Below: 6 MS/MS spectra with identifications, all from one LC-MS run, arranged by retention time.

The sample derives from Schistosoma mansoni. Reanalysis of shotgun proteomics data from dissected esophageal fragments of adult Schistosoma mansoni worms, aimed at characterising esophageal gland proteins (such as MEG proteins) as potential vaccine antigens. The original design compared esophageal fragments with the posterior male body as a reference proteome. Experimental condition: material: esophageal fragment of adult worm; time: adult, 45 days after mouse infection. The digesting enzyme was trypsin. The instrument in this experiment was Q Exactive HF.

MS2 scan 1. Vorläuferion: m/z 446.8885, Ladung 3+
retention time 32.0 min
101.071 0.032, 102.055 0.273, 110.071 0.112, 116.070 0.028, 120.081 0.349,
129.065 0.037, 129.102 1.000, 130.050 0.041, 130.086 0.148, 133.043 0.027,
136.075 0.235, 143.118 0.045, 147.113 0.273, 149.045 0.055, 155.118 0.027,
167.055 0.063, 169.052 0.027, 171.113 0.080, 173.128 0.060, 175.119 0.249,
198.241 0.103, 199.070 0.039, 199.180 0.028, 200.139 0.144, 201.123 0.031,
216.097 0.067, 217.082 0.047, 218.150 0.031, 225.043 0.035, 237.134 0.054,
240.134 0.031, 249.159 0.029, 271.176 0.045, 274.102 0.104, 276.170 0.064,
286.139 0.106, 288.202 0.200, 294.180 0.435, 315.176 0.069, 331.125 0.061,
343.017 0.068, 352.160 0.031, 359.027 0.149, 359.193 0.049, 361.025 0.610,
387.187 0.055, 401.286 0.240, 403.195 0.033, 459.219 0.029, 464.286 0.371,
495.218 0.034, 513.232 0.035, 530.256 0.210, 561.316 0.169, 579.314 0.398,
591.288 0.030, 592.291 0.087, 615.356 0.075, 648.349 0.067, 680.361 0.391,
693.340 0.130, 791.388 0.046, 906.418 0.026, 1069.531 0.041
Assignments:
E immonium	102.055
F immonium	120.081
y1-18	129.102
y1-17	130.086
y1	147.113
b2	200.139
int. TDG	274.102
y2-18	276.170
int. DGL	286.139
y2	294.180
int. TND	331.125
int. TDGL	387.187
int. KTND	459.219
y4	464.286
b5-17	513.232
b5	530.256
y5	579.314
y6	680.361
y7-18	791.388
y8-18	906.418
Best hit: AKTNDETDGLFK, probability 99%
Modifications: none
Precursor mass error: -2.0 ppm
Bonds covered: 7 of 11
Observed mass: 1337.644 Da

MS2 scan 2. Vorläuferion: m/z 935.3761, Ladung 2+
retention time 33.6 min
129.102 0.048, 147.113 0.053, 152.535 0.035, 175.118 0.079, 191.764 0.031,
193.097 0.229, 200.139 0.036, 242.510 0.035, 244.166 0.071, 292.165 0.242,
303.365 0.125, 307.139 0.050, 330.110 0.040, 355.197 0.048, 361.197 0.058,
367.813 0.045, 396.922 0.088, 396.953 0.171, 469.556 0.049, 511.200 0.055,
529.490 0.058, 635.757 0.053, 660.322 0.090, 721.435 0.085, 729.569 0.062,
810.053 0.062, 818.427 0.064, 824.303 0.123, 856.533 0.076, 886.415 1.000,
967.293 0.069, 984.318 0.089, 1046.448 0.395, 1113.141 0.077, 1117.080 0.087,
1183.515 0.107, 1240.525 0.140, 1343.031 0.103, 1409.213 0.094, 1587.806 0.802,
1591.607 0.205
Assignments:
y1	175.118
y2	361.197
y6	660.322
b7	824.303
y8	886.415
b8-17	967.293
b8	984.318
y9	1046.448
y10	1183.515
y11	1240.525
Best hit: [Gln->pyro-Glu]-QC[Carbamidomethyl]EQTGHC[Carbamidomethyl]PEGGANWR, probability 90%
Modifications: cyclisation to pyroglutamate on the N-terminus, carbamidomethylation on C2 and carbamidomethylation on C8
Precursor mass error: +3.1 ppm
Bonds covered: 7 of 15
Observed mass: 1868.738 Da

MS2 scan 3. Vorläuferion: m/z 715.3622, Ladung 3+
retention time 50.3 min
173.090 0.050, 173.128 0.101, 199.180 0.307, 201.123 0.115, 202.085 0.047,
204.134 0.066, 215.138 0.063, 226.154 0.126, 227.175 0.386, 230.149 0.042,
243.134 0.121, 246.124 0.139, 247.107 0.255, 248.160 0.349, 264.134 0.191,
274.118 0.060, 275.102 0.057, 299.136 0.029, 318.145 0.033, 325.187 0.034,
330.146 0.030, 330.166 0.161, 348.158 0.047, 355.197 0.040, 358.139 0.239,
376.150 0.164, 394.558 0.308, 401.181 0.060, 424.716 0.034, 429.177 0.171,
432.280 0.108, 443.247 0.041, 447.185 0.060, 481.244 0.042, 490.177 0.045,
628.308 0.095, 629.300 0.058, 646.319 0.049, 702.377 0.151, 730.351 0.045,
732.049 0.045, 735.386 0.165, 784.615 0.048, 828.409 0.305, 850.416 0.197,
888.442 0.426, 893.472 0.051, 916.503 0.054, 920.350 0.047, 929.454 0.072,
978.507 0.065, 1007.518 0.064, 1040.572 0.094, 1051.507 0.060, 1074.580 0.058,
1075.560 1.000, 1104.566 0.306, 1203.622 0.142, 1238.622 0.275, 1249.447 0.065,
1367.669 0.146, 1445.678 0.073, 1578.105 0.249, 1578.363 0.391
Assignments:
y2-18	230.149
y2	248.160
a2	264.134
b2-18	274.118
b2-17	275.102
int. SIE	330.166
b3-17	376.150
y4	432.280
int. LSIE	443.247
b4-17	447.185
y9-17^2	481.244
b6-18	646.319
y7	735.386
y8	850.416
b8-18	888.442
y9	978.507
b9-18	1051.507
y10	1075.560
y11	1238.622
y12	1367.669
Best hit: QYTALSIEYPKDTSDAITK, probability 90%
Modifications: none
Precursor mass error: -1.7 ppm
Bonds covered: 8 of 18
Observed mass: 2143.065 Da

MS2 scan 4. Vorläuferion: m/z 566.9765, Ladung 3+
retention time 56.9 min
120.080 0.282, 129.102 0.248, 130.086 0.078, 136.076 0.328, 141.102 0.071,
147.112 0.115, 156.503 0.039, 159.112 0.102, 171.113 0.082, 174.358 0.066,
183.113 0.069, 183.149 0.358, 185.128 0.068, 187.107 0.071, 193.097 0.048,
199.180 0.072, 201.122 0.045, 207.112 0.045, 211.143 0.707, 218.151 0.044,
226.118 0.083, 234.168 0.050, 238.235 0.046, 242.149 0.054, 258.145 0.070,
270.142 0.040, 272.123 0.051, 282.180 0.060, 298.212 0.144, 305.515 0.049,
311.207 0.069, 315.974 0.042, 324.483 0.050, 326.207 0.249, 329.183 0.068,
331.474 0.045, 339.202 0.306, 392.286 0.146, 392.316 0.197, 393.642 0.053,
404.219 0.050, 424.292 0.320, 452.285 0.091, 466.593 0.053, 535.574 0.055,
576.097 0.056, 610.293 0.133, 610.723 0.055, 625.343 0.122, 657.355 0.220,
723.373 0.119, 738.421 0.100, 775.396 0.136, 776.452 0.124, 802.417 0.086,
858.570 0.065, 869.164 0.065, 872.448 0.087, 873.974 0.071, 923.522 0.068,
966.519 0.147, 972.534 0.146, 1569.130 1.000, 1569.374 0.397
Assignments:
y1-18	129.102
y1-17	130.086
Y immonium	136.076
y1	147.112
b2	171.113
b3	258.145
b4-18	339.202
y5	625.343
y6	738.421
y8	972.534
Best hit: LGSVVDGVAYINNHLK, probability 90%
Modifications: none
Precursor mass error: -1.4 ppm
Bonds covered: 6 of 15
Observed mass: 1697.908 Da

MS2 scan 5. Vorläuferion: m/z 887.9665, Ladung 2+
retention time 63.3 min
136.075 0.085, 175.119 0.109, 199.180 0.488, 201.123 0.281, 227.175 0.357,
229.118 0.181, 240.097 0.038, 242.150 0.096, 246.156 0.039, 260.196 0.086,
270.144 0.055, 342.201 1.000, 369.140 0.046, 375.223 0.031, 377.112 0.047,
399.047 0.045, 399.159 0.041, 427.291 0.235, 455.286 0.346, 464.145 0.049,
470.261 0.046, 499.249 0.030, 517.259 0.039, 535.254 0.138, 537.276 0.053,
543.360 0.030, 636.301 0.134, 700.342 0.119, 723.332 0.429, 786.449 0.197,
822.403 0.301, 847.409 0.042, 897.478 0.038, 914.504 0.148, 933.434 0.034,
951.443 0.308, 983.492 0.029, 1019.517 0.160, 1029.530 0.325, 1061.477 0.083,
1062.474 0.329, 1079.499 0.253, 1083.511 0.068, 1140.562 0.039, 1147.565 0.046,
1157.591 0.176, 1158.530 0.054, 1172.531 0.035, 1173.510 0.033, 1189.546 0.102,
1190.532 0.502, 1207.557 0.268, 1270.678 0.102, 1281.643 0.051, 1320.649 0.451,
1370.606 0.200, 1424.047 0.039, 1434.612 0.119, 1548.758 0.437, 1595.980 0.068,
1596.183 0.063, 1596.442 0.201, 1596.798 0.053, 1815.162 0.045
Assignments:
a2	199.180
int. ID-28	201.123
b2	227.175
int. ID	229.118
int. IQ	242.150
y2	260.196
b3	342.201
y3	375.223
int. TC[Carbamidomethyl]D	377.112
a4	427.291
b4	455.286
int. STC[Carbamidomethyl]D	464.145
int. DIIQ	470.261
int. IQQE	499.249
y4	535.254
y5	636.301
y6	723.332
y7	822.403
y8-18	933.434
y8	951.443
y9-17	1062.474
y9	1079.499
y10-18	1189.546
y10-17	1190.532
y10	1207.557
y11	1320.649
y13	1548.758
Best hit: LIDIIQQEVSTC[Carbamidomethyl]DLK, probability 99%
Modifications: carbamidomethylation on C12
Precursor mass error: +0.1 ppm
Bonds covered: 12 of 14
Observed mass: 1773.918 Da

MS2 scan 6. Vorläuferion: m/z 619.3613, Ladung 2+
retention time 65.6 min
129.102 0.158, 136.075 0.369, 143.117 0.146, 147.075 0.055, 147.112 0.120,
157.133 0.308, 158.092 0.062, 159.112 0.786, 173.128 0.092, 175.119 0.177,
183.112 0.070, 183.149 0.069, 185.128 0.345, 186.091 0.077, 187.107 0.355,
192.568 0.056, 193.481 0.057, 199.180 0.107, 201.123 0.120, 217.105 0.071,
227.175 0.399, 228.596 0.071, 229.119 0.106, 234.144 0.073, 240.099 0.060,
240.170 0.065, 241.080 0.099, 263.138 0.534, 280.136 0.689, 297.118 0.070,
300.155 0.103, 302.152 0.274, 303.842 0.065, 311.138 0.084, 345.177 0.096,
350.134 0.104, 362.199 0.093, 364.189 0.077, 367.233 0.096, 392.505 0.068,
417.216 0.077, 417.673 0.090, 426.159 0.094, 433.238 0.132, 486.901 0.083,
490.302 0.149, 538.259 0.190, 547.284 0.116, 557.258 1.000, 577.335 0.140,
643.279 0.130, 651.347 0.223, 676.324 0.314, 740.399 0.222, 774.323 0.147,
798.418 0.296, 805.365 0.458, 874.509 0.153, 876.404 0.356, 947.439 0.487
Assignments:
y1-18	129.102
Y immonium	136.075
y1	147.112
a2	157.133
b2	185.128
b4-18	367.233
y4	490.302
y5	577.335
y6	740.399
Best hit: AILSIYSPVFK, probability 90%
Modifications: none
Precursor mass error: -3.0 ppm
Bonds covered: 5 of 10
Observed mass: 1236.708 Da
Probable co-eluting peptide: SVFYGELLAAEENAQSK/3 at m/z 619.30, with b2 187.107, y2 234.144, y4 433.238, y5 547.284, y6 676.324, y7 805.365, y8 876.404, y9 947.439